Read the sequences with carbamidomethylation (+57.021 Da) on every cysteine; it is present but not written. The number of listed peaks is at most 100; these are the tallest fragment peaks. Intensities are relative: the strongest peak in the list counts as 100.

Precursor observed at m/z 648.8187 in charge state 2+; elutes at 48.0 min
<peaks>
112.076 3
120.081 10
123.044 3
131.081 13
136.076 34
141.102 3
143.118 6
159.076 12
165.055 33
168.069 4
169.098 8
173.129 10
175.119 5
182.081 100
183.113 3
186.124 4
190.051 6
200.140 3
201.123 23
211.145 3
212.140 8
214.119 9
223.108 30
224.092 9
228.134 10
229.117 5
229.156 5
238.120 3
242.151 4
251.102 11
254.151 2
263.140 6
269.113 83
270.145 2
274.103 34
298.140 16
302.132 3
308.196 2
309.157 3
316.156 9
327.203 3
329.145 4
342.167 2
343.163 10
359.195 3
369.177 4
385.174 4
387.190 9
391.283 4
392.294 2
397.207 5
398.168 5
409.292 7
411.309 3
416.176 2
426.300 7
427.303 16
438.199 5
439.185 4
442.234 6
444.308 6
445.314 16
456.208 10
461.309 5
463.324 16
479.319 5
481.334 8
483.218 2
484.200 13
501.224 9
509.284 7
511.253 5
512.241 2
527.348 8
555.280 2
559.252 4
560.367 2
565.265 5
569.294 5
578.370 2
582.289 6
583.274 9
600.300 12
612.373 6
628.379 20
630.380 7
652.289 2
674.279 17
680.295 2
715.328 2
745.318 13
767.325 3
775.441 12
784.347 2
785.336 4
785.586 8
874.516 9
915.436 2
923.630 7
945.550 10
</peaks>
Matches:
  SADLNVDSIISY [99%]
Formula: C56H89N13O22
Monoisotopic mass: 1295.6245 Da
Precursor error: -1.3 ppm
Cleavages seen: 9 of 11
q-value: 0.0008
Protein: Chitinase-like protein 3 (Chil3, O35744)
Species: Mus musculus
Precursor neutral mass: 1295.623 Da
Residues the ladder does not order: S1-A2, S8-I9
Ion assignments:
131.081 → a2
136.076 → imm Y
159.076 → b2
182.081 → y1
251.102 → y2-H2O
269.113 → y2
274.103 → b3
302.132 → int VDS
327.203 → int LNV
329.145 → int NVD
343.163 → int DLN
359.195 → a4
369.177 → b4-H2O
387.190 → b4
416.176 → int NVDS
483.218 → b5-H2O
484.200 → b5-NH3
501.224 → b5
582.289 → b6-H2O
583.274 → b6-NH3
600.300 → b6
715.328 → b7
784.347 → b8-H2O
785.336 → b8-NH3
915.436 → b9

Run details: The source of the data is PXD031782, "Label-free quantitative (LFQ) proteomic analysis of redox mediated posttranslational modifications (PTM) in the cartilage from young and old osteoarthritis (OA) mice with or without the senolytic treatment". The material is from Mus musculus. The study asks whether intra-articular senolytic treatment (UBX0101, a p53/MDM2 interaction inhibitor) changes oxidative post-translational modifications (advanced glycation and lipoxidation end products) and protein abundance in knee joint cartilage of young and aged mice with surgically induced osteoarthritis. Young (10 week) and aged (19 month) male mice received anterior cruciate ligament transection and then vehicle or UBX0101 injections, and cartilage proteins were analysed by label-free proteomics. Recorded for this sample: strain: C57BL/6; material: knee joint cartilage; health: osteoarthritis (anterior cruciate ligament transection). The digest was prepared with trypsin. Acquisition was done on Q Exactive HF.